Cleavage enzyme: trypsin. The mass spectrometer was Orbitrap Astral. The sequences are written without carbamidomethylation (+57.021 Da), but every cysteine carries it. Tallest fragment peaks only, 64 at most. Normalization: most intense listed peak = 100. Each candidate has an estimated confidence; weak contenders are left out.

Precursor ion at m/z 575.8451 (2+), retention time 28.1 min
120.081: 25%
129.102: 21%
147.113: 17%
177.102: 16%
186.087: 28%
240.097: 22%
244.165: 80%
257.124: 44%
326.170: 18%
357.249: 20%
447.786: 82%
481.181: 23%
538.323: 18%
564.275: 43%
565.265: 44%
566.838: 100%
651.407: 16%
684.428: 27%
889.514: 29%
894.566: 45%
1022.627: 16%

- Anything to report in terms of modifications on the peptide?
  None to report.

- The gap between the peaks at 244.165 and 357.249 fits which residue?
  Delta = 113.084; match: leucine or isoleucine (L/I) (residue mass 113.084).

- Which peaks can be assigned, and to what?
  147.113: y1
244.165: y2
357.249: y3
684.428: y6
894.566: y8
447.786: y8^2
1022.627: y10
186.087: b2
257.124: b3
129.102: y1-H2O
240.097: b3-NH3
564.275: b6-H2O
565.265: b6-NH3
889.514: b9-H2O
566.838: precursor-H2O^2
326.170: int PLD
538.323: int PLDIV
651.407: int PLDIVL

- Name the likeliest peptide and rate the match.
  QGAPLDIVLPK
Estimated confidence: 0.99

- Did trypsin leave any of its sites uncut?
  No site was missed.

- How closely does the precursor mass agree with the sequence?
  The mass error is -0.1 ppm, as the calculated m/z is 575.8452.

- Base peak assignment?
  The peak at m/z 566.838 belongs to precursor-H2O^2, i.e. the whole peptide after loss of water.